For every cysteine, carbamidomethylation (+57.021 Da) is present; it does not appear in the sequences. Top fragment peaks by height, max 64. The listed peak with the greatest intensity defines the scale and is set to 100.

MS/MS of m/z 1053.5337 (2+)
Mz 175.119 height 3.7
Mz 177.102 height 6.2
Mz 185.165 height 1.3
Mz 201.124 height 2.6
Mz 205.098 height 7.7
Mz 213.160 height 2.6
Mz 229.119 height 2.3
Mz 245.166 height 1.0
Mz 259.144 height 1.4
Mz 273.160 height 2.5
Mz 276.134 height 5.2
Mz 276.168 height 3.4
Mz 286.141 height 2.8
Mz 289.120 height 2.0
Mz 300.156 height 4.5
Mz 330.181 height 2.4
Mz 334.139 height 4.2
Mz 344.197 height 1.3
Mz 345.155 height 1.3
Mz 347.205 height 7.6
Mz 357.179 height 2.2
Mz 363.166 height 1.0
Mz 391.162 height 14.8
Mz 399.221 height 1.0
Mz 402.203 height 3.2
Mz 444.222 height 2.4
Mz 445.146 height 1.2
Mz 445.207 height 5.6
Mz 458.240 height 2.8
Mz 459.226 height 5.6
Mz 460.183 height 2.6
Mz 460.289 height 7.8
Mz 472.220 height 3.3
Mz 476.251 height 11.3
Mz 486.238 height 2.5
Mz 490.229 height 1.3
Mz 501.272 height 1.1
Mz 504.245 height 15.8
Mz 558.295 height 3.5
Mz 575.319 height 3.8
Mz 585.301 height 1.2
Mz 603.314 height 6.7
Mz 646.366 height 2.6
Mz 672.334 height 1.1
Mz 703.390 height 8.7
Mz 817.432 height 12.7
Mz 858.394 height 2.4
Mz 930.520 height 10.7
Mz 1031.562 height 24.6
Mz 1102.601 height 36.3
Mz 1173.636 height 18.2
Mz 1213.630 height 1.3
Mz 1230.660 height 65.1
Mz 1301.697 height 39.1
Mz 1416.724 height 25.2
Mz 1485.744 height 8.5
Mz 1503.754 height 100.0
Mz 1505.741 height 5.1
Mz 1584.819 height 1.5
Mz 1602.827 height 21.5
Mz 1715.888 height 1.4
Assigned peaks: {"175.119": "y1", "276.168": "y2", "347.205": "y3", "460.289": "y4", "646.366": "y5", "703.390": "y6", "817.432": "y7", "930.520": "y8", "1031.562": "y9", "1102.601": "y10", "1173.636": "y11", "1230.660": "y12", "1301.697": "y13", "1416.724": "y14", "1503.754": "y15", "1602.827": "y16", "205.098": "b2", "276.134": "b3", "391.162": "b4", "504.245": "b5", "603.314": "b6", "330.181": "y3-NH3", "1213.630": "y12-NH3", "1485.744": "y15-H2O", "1584.819": "y16-H2O", "486.238": "b5-H2O", "585.301": "b6-H2O", "672.334": "b7-H2O", "858.394": "b9-H2O", "177.102": "a2", "363.166": "a4", "476.251": "a5", "575.319": "a6", "185.165": "LV-CO internal", "201.124": "DL-CO internal", "213.160": "LV internal", "229.119": "DL internal", "300.156": "ADL internal", "334.139": "FAD internal", "399.221": "ADLV internal"}
Potential peptides: {"GFADLVSDAGAATLNGWLATR": "99%"}
Modifications: none
Formula: C93H144N26O30
Precursor error: -0.6 ppm
Intensity explained: 90%
Cleavages seen: 19 of 20
From protein: Elongation factor 1-beta (BJF96_g4821, A0A2J8CWZ0)
Position in protein: 2-22
Organism: Verticillium dahliae

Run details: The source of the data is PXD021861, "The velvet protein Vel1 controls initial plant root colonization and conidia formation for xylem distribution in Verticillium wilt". Sample source (organism): Verticillium dahliae JR2. Recorded for this sample: strain: JR2; material: mycelium; medium: potato dextrose medium; time: 72 h growth; extract: GFP-Trap affinity pull-down. Peptides were produced with trypsin as the protease. The peptides were measured on Q Exactive HF. Charge deconvolution was applied to those fragments whose charge was readable.